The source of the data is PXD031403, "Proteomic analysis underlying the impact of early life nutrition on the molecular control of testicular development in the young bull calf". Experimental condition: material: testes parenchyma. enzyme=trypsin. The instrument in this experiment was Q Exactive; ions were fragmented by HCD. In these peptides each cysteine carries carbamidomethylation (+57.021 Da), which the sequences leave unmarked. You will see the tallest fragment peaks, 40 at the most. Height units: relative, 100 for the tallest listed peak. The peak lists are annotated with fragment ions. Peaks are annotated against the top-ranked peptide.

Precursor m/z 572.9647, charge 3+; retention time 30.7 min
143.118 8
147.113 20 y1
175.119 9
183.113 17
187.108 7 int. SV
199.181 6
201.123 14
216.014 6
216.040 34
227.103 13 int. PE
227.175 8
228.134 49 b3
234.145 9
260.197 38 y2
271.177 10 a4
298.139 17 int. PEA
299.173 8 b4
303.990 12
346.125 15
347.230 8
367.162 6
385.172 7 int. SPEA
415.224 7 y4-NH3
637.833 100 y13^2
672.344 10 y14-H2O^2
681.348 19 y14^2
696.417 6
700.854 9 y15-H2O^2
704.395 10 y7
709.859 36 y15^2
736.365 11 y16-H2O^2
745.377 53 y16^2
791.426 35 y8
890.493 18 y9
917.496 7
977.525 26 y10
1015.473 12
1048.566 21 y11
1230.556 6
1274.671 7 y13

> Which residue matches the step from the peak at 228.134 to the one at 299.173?
It works out to 71.039, which fits alanine (A) (residue mass 71.037).

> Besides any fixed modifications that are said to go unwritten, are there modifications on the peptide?
No modifications to list.

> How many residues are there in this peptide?
A total of 19 residues.

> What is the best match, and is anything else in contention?
AGVAGSPEASVSGSKGDLK (confidence 99%)

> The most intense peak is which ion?
Ion y13^2 is the peak at m/z 637.833: the last 13 residues (PEASVSGSKGDLK), charge 2+.